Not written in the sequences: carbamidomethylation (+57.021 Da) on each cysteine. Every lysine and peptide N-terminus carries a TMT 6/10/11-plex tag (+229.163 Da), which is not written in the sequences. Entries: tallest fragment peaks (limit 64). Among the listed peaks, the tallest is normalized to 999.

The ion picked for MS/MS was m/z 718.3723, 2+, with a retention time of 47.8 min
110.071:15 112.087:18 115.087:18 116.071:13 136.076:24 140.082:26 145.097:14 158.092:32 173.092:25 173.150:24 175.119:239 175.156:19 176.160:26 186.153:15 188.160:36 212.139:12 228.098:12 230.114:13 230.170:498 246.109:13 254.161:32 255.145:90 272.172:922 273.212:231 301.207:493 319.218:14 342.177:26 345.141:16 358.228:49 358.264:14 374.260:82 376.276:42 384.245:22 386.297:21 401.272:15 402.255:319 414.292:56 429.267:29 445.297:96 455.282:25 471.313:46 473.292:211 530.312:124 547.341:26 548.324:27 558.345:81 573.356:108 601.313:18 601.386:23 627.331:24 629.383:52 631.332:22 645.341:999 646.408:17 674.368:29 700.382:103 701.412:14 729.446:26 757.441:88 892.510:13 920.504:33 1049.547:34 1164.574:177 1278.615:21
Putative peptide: ALGSAQYEDPR 0.99
Modified residues: only the fixed ones | Calculated mass: 1434.7306 Da | Precursor mass error: -0.4 ppm | Bonds covered: 10 of 10 | From protein: Death-inducer obliterator 1 (DIDO1, Q9BTC0) | Species: Homo sapiens | Measured neutral mass: 1434.730 Da | Order taken from the database: none
Peaks accounted for: 272.172 is y2; 230.170 is intact tag; 301.207 is b1; 175.119 is y1; 273.212 is a1; 1164.574 is b9; 255.145 is y2-NH3; 757.441 is b6; 558.345 is b4; 414.292 is b2; 629.383 is b5; 471.313 is b3; 1049.547 is b8; 920.504 is b7; 158.092 is y1-NH3; 254.161 is y2-H2O; 729.446 is a6; 136.076 is immonium Y; 601.386 is a5; 386.297 is a2; 112.087 is immonium R-NH3; 892.510 is a7

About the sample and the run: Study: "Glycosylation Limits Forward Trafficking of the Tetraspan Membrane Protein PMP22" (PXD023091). This one is from Homo sapiens. Enzymatic digestion was performed using trypsin. The peptide ions were fragmented by HCD.